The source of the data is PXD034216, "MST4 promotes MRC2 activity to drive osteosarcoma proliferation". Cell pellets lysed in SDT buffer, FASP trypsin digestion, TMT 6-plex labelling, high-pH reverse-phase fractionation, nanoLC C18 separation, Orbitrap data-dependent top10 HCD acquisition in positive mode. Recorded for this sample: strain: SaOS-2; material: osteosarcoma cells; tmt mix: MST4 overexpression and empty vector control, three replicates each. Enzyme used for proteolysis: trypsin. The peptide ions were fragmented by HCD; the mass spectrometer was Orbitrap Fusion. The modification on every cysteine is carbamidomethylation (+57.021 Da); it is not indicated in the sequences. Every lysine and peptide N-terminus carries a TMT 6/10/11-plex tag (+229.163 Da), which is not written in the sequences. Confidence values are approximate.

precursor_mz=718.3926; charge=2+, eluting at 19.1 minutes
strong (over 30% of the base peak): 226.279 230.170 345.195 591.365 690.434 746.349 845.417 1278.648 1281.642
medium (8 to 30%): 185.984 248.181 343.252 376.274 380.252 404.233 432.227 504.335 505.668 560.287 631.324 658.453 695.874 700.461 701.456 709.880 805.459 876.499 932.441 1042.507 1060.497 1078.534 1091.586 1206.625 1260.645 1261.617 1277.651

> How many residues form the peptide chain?
Length: 9 residues.

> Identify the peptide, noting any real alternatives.
DSQADVSQK
Est. probability: 99%

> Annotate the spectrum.
intact tag = 230.170, b1 = 345.195, y1 = 376.274, a2 = 404.233, b2 = 432.227, y2 = 504.335, b3 = 560.287, y3 = 591.365, b4 = 631.324, y4 = 690.434, prec-17(2+) = 709.880, b5 = 746.349, y5 = 805.459, b6 = 845.417, y6 = 876.499, b7 = 932.441, b8-18 = 1042.507, b8 = 1060.497, y8 = 1091.586

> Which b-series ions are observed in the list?
b1, b2, b3, b4, b5, b6, b7 and b8.

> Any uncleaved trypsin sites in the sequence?
Missed sites: 0.

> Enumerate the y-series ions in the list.
y1, y2, y3, y4, y5, y6 and y8.